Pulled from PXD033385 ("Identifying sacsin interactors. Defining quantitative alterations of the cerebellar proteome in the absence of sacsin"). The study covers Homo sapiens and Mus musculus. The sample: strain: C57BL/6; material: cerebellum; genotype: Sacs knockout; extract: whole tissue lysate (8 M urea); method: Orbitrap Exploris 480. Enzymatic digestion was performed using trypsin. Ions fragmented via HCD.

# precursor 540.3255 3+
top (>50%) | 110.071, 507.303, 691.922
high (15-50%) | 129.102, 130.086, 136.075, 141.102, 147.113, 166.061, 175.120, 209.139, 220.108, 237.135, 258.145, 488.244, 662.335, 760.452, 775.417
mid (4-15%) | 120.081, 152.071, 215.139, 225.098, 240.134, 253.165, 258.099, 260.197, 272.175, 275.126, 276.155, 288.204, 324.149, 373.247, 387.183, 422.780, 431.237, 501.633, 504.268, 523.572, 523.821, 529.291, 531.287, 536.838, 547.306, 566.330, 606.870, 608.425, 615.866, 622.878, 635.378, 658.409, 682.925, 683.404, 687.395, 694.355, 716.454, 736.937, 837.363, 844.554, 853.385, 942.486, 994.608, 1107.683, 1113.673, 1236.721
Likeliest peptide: VHLRPLKLDSALEK (99%)
Mods: none
Formula: C73H127N21O20
Monoisotopic mass: 1617.9566 Da
Error: -1.2 ppm
Cleavages seen: 10 of 13
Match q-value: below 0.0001
Source protein: Mitochondrial inner membrane m-AAA protease component AFG3L2 (Afg3l2, Q8JZQ2)
Organism: Mus musculus
Peak annotations: immonium H = 110.071, y1-H2O = 129.102, y1-NH3 = 130.086, y1 = 147.113, a2 = 209.139, b2 = 237.135, y2-H2O = 258.145, y2 = 276.155, b7(2+) = 422.780, y13(3+) = 507.303, y5-H2O = 529.291, b9(2+) = 536.838, y5 = 547.306, b11-H2O(2+) = 606.870, b11(2+) = 615.866, y11(2+) = 635.378, y6 = 662.335, y12-H2O(2+) = 682.925, y12-NH3(2+) = 683.404, y12(2+) = 691.922, b6 = 716.454, b13(2+) = 736.937, y13(2+) = 760.452, y7 = 775.417, b7 = 844.554